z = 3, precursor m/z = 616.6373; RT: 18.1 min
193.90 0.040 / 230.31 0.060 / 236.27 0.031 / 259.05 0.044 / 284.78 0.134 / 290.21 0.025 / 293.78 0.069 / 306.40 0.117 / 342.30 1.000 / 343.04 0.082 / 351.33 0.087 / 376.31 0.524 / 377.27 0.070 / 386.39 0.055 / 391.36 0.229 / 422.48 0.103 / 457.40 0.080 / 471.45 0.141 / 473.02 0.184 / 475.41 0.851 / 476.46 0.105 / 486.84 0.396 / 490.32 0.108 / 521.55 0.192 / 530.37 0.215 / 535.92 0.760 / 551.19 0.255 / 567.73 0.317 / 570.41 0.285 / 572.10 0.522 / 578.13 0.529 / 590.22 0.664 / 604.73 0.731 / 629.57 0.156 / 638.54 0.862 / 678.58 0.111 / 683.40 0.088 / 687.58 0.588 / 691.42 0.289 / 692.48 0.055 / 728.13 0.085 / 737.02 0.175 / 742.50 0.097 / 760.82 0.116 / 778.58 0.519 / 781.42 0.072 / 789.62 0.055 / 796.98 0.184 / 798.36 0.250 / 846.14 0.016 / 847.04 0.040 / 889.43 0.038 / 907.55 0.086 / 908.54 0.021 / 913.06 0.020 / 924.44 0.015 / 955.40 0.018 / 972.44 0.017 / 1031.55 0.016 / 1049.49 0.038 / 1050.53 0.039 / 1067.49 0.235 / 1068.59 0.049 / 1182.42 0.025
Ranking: {"[TMT6plex]-RLS[Phospho]DC[Carbamidomethyl]ESTDVK[TMT6plex]": 0.99}
Modified residues: a TMT 6/10/11-plex tag on the N-terminus, phosphorylation on S3, carbamidomethylation on C5 and a TMT 6/10/11-plex tag on K11
Molecular formula: C67[13C]8H129N18[15N]2O29PS
Monoisotopic mass: 1846.8902 Da
Explained intensity: 66%
Backbone bonds with an ion: 9 of 10
Protein match: Probable helicase senataxin (SETX, Q7Z333)
Organism: Homo sapiens
Precursor neutral mass: 1846.890 Da
Order taken from the database: L2-S3
Peak identities:
342.30 b4-H3PO4^2
638.54 b9-H3PO4^2
475.41 y2
535.92 b6^2
590.22 y3
687.58 b9^2
376.31 y1
778.58 y5
486.84 b6-H3PO4^2
691.42 y4
570.41 b7-H2O^2
1067.49 y7
391.36 b4^2
530.37 b7-H3PO4^2
737.02 b10^2
471.45 b5^2 or a2
284.78 b3-H3PO4^2
476.46 y2 M+1
422.48 b5-H3PO4^2
683.40 b4-H3PO4
907.55 y6
457.40 y2-H2O
781.42 b4
377.27 y1 M+1
386.39 b1
692.48 y4 M+1
1068.59 y7 M+1
193.90 b1^2
1050.53 y7-NH3
889.43 y6-H2O
1049.49 y7-H2O
1182.42 y8
908.54 y6 M+1
972.44 b6-H3PO4
924.44 b5-NH3

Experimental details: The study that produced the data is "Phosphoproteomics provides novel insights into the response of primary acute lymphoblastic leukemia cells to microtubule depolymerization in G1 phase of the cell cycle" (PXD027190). Source organism: Homo sapiens. The study asks which protein expression and phosphorylation changes follow microtubule depolymerization by vincristine in G1-phase primary acute lymphoblastic leukemia cells. Elutriated G1 cells were treated with vehicle or vincristine for 12 h, with or without palbociclib pretreatment to block death induction, in biological triplicate and measured by TMT-multiplexed phosphoproteomics and total proteomics. Proteins were subjected to digestion with trypsin. Analysis was carried out on Orbitrap Fusion Lumos. The fragment scans are low resolution (about ±0.5 m/z).